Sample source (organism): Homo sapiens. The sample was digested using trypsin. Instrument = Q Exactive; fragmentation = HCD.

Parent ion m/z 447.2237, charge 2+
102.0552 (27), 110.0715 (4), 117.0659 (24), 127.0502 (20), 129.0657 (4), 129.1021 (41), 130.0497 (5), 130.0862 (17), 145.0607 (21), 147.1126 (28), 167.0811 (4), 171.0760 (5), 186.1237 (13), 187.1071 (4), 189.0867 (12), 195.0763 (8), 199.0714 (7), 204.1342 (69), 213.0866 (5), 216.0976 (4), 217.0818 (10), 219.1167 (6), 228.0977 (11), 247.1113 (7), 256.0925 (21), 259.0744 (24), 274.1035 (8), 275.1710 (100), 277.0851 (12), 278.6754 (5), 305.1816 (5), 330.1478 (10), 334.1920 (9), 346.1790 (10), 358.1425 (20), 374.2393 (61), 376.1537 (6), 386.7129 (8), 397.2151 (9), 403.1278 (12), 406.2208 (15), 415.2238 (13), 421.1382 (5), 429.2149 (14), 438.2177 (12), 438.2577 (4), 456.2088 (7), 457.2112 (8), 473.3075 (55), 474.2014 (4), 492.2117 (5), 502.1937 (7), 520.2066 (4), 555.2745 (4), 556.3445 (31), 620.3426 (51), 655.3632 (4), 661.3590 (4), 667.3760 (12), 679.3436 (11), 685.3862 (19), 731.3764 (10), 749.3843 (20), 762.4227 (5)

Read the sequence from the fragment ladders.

Precursor record: m/z 447.2237 | charge 2+ | neutral mass 892.433 Da.

y ladder from the C-terminus, baseline water + proton = 19.018:
y1 147.1126: +128.0948 = K
y2 204.1342: +57.0216 = G
y3 275.1710: +71.0368 = A
y4 374.2393: +99.0683 = V
y5 473.3075: +99.0682 = V
y6 620.3426: +147.0351 = M(+15.99)
y7 749.3843: +129.0417 = E
From the final y ion to the full peptide (MH+): 144.06 = a gap that could be G + S

b series | from N-terminus | start H+ (1.007):
b2 145.0607: +144.0534 = a gap that could be G + S
b3 274.1035: +129.0428 = E
b4 421.1382: +147.0347 = M(+15.99)
b5 520.2066: +99.0684 = V

Putting the steps together: [144.0534 Da]EM[Oxidation]VVAGK. This is not a full sequence.

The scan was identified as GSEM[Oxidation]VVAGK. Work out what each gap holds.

144.0534 Da is GS, whose residues add up to 144.053.
The peptide's calculated mass is 892.432 Da.

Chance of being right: 99%
Fragment ions: 275.1710 -> y3, 204.1342 -> y2, 374.2393 -> y4, 473.3075 -> y5, 620.3426 -> y6, 129.1021 -> y1-18, 556.3445 -> y6-64, 147.1126 -> y1, 102.0552 -> imm E, 259.0744 -> int(EM[Oxidation]-18), 117.0659 -> a2, 145.0607 -> b2, 256.0925 -> b3-18, 127.0502 -> b2-18, 749.3843 -> y7, 358.1425 -> int(EM[Oxidation]V-18), 685.3862 -> y7-64, 130.0862 -> y1-17, 415.2238 -> p-64(2+), 186.1237 -> y2-18, 438.2177 -> p-18(2+), 189.0867 -> int(SE-28), 403.1278 -> b4-18, 277.0851 -> int(EM[Oxidation]), 217.0818 -> int(SE), 731.3764 -> y7-18, 346.1790 -> int(M[Oxidation]VV), 274.1035 -> b3, 456.2088 -> b5-64, 502.1937 -> b5-18, 199.0714 -> int(SE-18), 247.1113 -> int(M[Oxidation]V), 219.1167 -> int(M[Oxidation]V-28), 376.1537 -> int(EM[Oxidation]V), 421.1382 -> b4, 492.2117 -> a5, 555.2745 -> b6-64, 187.1071 -> y2-17, 129.0657 -> int(AG), 520.2066 -> b5